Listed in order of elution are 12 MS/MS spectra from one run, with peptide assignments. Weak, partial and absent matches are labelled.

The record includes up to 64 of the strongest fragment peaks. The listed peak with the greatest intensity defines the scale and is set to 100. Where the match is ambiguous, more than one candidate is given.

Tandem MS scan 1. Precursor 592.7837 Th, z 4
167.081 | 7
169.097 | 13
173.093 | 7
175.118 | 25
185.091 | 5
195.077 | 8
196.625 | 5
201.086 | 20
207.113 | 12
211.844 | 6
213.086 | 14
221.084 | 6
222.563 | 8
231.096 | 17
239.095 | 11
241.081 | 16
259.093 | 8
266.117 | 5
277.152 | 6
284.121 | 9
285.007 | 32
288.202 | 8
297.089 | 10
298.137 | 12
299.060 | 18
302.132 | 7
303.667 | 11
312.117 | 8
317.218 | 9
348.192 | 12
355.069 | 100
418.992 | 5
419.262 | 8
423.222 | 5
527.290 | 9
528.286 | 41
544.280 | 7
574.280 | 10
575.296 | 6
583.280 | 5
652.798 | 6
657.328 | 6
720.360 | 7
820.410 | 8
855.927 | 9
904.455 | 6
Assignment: EEAETPAEATGKPQRDEAGPQR picked at isotope +1 0.90
Mods: none
Calculated monoisotopic mass: 2366.1098 Da
Protein: Protein KRI1 homolog (KRI1, Q8N9T8)
Precursor neutral mass: 2367.106 Da (M+1 peak)
Fragment matches: 175.118 (y1), 231.096 (a2), 241.081 (b2-18), 259.093 (b2), 298.137 (int(PAE)), 302.132 (a3), 312.117 (b3-18), 528.286 (y5), 657.328 (y6), 720.360 (y13^2), 820.410 (y15^2), 855.927 (y16^2), 904.455 (y17^2)

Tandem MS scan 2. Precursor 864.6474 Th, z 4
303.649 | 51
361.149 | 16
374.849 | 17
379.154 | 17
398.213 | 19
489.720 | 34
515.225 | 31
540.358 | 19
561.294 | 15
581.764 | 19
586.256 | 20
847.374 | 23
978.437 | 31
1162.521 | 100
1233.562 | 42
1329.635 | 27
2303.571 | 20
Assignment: YSQPATSTHSPQPDPLPC(+57.02)SAVAPSPGSDSHHGGK picked at isotope +1 0.60; else other 0.40
Precursor neutral mass: 3454.560 Da (M+1 peak)
Fragment matches: 361.149 (b3-18), 379.154 (b3), 398.213 (y4), 489.720 (y10^2), 515.225 (int(PC(+57.02)SAV)), 581.764 (y12^2), 978.437 (y10), 1162.521 (y12), 1233.562 (y13)

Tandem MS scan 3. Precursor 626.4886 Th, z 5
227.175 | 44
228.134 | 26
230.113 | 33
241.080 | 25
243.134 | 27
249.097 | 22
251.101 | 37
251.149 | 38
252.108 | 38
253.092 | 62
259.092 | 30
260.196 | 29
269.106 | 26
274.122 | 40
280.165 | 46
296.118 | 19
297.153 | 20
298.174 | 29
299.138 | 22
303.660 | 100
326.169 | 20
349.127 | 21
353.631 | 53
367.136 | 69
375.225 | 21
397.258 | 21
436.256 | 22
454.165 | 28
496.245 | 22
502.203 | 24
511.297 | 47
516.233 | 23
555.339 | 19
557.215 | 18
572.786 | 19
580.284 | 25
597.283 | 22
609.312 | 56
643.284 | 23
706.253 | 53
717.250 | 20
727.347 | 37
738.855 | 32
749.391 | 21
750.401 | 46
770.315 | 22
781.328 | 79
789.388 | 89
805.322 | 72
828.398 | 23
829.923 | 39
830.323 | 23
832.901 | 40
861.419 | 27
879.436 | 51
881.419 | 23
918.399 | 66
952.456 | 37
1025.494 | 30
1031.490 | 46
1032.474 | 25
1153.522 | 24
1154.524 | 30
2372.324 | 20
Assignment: DHNSHDVLLLC(+57.02)TSC(+57.02)HAISNYYDNHLK picked at isotope +2 0.98
Mods: carbamidomethylation on C11 and carbamidomethylation on C14
Calculated monoisotopic mass: 3125.4084 Da
Protein: Exonuclease 3'-5' domain-containing protein 2 (EXD2, Q9NVH0)
Precursor neutral mass: 3127.407 Da (M+2 peak)
Fragment matches: 253.092 (b2), 260.196 (y2), 296.118 (b5^2), 349.127 (b3-18), 353.631 (b6^2), 367.136 (b3), 397.258 (y3), 454.165 (b4), 511.297 (y4), 572.786 (b10^2), 706.253 (b6), 789.388 (y6), 805.322 (b7), 918.399 (b8), 952.456 (y7), 1031.490 (b9), 1153.522 (y9), 1154.524 (y9 isotope)

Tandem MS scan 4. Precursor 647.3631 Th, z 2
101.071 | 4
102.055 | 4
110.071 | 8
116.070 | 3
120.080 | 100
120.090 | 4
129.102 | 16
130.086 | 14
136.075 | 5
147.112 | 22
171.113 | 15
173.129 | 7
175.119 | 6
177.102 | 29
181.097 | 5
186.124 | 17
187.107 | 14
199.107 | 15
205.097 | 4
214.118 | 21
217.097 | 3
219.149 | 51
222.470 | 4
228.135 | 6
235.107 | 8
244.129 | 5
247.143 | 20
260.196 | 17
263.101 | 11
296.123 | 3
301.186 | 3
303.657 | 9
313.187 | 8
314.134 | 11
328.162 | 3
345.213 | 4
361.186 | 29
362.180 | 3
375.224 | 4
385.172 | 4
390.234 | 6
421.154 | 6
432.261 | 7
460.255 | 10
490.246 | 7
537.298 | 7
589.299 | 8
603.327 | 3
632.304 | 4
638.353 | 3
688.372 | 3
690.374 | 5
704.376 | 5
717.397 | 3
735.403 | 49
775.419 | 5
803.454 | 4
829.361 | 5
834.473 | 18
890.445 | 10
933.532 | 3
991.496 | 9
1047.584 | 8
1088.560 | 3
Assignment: FVNVVPTFGK(+58.01)K 0.75; else other 0.25
Precursor neutral mass: 1292.712 Da
Fragment matches: 120.080 (Imm-F), 129.102 (y1-18), 130.086 (y1-17), 147.112 (y1), 171.113 (int(PT-28)), 177.102 (int(FG-28)), 181.097 (int(PT-18)), 186.124 (int(VN-28)), 199.107 (int(PT)), 205.097 (int(FG)), 214.118 (int(VN)), 219.149 (a2), 244.129 (int(GK(+58.01))), 247.143 (b2), 313.187 (int(VNV)), 361.186 (b3), 390.234 (y3), 432.261 (a4), 460.255 (b4), 537.298 (y4), 589.299 (int(PTFGK(+58.01))), 638.353 (y5), 717.397 (y6-18), 735.403 (y6), 834.473 (y7), 933.532 (y8), 1047.584 (y9)

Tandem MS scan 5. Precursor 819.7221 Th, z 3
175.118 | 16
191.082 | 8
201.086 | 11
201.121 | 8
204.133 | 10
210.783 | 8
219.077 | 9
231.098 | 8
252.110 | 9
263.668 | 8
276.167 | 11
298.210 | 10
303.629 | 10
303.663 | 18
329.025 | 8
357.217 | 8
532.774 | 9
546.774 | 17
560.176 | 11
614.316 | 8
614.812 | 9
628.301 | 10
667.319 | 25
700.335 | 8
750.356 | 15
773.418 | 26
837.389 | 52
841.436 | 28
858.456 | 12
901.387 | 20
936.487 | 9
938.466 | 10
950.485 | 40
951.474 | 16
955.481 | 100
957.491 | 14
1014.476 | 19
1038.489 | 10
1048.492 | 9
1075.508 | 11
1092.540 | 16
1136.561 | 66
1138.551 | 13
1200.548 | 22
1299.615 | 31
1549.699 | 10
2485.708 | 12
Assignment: RLEIEAENHYWLSM(+15.99)PYMTR picked at isotope +2 0.98
Mods: oxidation on M14
Calculated monoisotopic mass: 2454.1460 Da
Protein: Large ribosomal subunit protein mL63 (MRPL57, Q9BQC6)
Precursor neutral mass: 2456.144 Da (M+2 peak)
Fragment matches: 175.118 (y1), 276.167 (y2), 546.774 (b9^2), 628.301 (b10^2), 667.319 (y5), 750.356 (y6-64), 837.389 (y7-64), 841.436 (b7), 901.387 (y7), 955.481 (b8), 1014.476 (y8), 1075.508 (b9-17), 1092.540 (b9), 1200.548 (y9), 1299.615 (y10-64)

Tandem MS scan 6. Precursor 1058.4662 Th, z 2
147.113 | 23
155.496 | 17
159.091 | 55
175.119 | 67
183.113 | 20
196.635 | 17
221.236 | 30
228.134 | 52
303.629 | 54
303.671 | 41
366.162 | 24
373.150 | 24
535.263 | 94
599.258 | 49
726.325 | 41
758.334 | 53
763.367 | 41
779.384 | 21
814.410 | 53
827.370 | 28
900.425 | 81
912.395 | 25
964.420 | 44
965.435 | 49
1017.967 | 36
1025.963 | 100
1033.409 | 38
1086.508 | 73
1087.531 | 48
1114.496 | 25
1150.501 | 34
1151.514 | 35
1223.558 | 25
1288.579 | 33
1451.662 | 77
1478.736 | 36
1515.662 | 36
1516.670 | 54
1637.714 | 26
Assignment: LNWGEPMHWHLDM(+15.99)YNR picked at isotope +1 0.90
Mods: oxidation on M13
Calculated monoisotopic mass: 2113.9251 Da
Protein: NADH dehydrogenase [ubiquinone] 1 beta subcomplex subunit 8, mitochondrial (NDUFB8, O95169)
Precursor neutral mass: 2114.918 Da (M+1 peak)
Fragment matches: 159.091 (Imm-W), 175.119 (y1), 228.134 (b2), 373.150 (int(WGE)), 535.263 (y4-64), 599.258 (y4), 758.334 (y11^2), 763.367 (y6-64), 827.370 (y6), 900.425 (y7-64), 964.420 (y7), 965.435 (b8), 1025.963 (prec-64^2), 1086.508 (y8-64), 1150.501 (y8), 1151.514 (b9), 1288.579 (b10), 1451.662 (y11-64), 1515.662 (y11), 1516.670 (b12)

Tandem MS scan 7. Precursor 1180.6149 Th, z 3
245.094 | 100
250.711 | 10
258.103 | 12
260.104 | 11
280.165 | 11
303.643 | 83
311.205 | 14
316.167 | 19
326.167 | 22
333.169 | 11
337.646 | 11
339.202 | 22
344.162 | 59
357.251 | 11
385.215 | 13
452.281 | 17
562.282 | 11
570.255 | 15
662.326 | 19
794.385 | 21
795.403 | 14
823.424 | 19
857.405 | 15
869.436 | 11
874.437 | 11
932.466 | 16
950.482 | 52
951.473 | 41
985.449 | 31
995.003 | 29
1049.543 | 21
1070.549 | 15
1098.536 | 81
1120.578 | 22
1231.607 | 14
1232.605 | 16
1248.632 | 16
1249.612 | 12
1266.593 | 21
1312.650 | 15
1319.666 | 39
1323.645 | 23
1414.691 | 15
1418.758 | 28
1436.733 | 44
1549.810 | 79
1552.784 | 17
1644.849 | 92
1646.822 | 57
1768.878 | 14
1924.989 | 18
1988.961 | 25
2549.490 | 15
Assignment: MPYLSHQQLPAGILPM(+15.99)VPEVAQAVGVSQGHHTK picked at isotope +3 0.90
Mods: oxidation on M16
Calculated monoisotopic mass: 3535.8068 Da
Protein: Double-stranded RNA-binding protein Staufen homolog 1 (STAU1, O95793)
Precursor neutral mass: 3538.823 Da (M+3 peak)
Fragment matches: 245.094 (int(PM(+15.99))), 326.167 (int(VPE)), 339.202 (int(QLP)), 344.162 (int(PM(+15.99)V)), 385.215 (y3), 452.281 (int(PAGIL)), 570.255 (int(PM(+15.99)VPE)), 662.326 (b12^2), 794.385 (y7), 857.405 (b7), 932.466 (y9-18), 950.482 (y9), 985.449 (b8), 1049.543 (y10), 1098.536 (b9), 1120.578 (y11), 1231.607 (y12-17), 1232.605 (y12-17 isotope), 1248.632 (y12), 1249.612 (b11-17), 1319.666 (y13), 1323.645 (b12), 1418.758 (y14), 1436.733 (b13), 1549.810 (b14), 1644.849 (y16)

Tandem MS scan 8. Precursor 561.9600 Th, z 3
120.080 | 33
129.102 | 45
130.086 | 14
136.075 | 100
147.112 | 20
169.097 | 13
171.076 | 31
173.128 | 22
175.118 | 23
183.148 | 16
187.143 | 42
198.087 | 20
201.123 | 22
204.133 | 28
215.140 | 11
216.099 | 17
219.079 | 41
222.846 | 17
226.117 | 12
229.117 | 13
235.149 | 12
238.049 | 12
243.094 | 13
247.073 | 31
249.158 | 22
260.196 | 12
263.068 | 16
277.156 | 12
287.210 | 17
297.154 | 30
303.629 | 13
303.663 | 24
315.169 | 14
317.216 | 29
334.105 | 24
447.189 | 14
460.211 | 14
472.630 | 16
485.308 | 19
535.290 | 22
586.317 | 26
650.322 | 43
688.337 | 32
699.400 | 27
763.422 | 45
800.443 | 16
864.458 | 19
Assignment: QSVYLDLTLDM(+15.99)ALGK picked at isotope +1 0.99
Mods: oxidation on M11
Calculated monoisotopic mass: 1681.8597 Da
Protein: Large ribosomal subunit protein uL1m (MRPL1, Q9BYD6)
Precursor neutral mass: 1682.858 Da (M+1 peak)
Fragment matches: 129.102 (y1-18), 130.086 (y1-17), 136.075 (Imm-Y), 147.112 (y1), 198.087 (b2-18), 204.133 (y2), 216.099 (b2), 297.154 (b3-18), 315.169 (b3), 317.216 (y3), 334.105 (int(DM(+15.99)A)), 447.189 (int(LDM(+15.99)A)), 460.211 (b4-18), 535.290 (y5), 586.317 (y6-64), 650.322 (y6), 688.337 (b6-18), 699.400 (y7-64), 864.458 (y8)

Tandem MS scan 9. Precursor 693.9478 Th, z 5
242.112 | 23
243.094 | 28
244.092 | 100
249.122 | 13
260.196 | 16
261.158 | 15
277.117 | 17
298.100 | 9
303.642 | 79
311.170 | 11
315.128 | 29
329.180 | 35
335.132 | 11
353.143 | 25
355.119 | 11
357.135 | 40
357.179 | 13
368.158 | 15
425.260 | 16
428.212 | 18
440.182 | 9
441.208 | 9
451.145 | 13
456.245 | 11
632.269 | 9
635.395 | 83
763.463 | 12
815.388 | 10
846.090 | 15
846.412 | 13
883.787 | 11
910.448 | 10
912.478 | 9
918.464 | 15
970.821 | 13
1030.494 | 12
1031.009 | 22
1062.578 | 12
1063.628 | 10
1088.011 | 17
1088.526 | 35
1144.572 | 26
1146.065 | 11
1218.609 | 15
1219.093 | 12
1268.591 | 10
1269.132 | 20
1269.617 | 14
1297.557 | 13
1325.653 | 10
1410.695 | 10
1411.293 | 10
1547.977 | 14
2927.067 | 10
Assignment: GADIAQGTTLTFLDSHC(+57.02)EVN(+0.98)RDWLQPLLHR picked at isotope +1 0.45; else GADIAQGTTLTFLDSHC(+57.02)EVNRDWLQPLLHR picked at isotope +2 0.40
Either deamidation, or the instrument picked a heavier isotope.
Protein: Polypeptide N-acetylgalactosaminyltransferase 14 (GALNT14, Q96FL9)
Precursor neutral mass: 3464.703 Da (M+1 peak)
Fragment matches (top candidate): 244.092 (b3), 261.158 (y4-17^2), 329.180 (a4), 357.179 (b4), 425.260 (y3), 428.212 (b5), 635.395 (y5), 763.463 (y6), 815.388 (b9), 846.412 (y20^3), 910.448 (b10-18), 1031.009 (y16^2), 1088.526 (y17^2), 1218.609 (y19^2), 1269.132 (y20^2), 1325.653 (y21^2)

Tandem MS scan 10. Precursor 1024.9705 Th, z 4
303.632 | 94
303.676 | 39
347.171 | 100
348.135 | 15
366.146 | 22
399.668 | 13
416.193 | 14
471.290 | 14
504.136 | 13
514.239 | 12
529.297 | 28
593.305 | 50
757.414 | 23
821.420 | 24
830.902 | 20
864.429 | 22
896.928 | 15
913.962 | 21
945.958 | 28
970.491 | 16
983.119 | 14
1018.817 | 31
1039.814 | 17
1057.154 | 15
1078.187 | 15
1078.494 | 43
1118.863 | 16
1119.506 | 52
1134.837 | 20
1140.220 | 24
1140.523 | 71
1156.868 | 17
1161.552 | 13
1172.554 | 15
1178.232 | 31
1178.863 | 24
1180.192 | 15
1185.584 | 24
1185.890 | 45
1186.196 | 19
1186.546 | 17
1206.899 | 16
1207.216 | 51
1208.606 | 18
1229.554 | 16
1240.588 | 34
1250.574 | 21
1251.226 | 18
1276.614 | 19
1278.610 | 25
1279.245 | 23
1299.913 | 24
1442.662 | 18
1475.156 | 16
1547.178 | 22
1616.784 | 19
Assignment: AQFMSLWDGLDTDHSC(+57.02)QVIVMGATNRPQDLDSAIM(+15.99)R picked at isotope +2 0.35; else AQFMSLWDGLDTDHSC(+57.02)Q(+0.98)VIVMGATNRPQDLDSAIM(+15.99)R picked at isotope +1 0.20; else other 0.45
Either deamidation, or the instrument picked a heavier isotope.
Precursor neutral mass: 4095.853 Da (M+2 peak)
Fragment matches (top candidate): 347.171 (b3), 593.305 (y5), 757.414 (y7-64), 821.420 (y7), 830.902 (y15^2), 913.962 (y17-64^2), 945.958 (y17^2), 1161.552 (y10)

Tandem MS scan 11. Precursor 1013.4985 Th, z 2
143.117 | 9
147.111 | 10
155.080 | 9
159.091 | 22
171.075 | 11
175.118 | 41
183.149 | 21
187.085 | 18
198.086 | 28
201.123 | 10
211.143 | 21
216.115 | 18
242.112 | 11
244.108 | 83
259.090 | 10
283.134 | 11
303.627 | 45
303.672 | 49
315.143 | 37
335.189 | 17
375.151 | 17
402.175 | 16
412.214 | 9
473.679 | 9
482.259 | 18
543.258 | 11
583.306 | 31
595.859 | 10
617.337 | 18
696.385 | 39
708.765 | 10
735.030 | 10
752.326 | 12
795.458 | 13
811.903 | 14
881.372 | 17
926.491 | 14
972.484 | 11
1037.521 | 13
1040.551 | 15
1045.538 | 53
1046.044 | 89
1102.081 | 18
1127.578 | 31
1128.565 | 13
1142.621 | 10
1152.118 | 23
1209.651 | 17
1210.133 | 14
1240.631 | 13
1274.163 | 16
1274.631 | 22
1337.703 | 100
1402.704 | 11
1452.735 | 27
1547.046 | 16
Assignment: GWASTADPLSNMVLTFSTK 0.99
Mods: none
Calculated monoisotopic mass: 2024.9877 Da
Protein: NADH dehydrogenase [ubiquinone] iron-sulfur protein 4, mitochondrial (NDUFS4, O43181)
Precursor neutral mass: 2024.982 Da
Fragment matches: 147.111 (y1), 159.091 (Imm-W), 216.115 (a2), 244.108 (b2), 315.143 (b3), 335.189 (y3), 375.151 (int(STAD)), 402.175 (b4), 412.214 (int(PLSN)), 482.259 (y4), 543.258 (int(PLSNM)), 583.306 (y5), 696.385 (y6), 795.458 (y7), 926.491 (y8), 1040.551 (y9), 1127.578 (y10), 1240.631 (y11), 1337.703 (y12), 1452.735 (y13)

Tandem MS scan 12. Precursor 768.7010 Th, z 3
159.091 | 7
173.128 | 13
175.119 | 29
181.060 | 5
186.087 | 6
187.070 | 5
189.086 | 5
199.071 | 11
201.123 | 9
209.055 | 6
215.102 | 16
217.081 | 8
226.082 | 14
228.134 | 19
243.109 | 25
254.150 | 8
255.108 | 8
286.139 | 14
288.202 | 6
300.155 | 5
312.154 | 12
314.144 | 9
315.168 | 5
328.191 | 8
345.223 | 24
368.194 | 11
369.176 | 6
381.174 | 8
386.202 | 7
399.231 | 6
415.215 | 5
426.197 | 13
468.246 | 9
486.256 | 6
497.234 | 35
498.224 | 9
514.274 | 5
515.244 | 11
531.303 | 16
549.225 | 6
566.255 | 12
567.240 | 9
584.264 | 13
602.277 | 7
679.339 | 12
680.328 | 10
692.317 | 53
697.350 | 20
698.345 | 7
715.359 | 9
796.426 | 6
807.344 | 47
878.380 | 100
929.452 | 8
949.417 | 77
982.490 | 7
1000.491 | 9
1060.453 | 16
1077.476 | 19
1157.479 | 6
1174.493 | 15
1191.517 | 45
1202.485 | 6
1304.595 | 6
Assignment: no confident match
Precursor neutral mass: 2303.081 Da

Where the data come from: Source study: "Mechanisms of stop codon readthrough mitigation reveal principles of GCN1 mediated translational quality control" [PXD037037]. Species in the dataset: Caenorhabditis elegans and Homo sapiens. Proteins were subjected to digestion with trypsin. The measurements used Q Exactive HF as the mass spectrometer and HCD for fragmentation.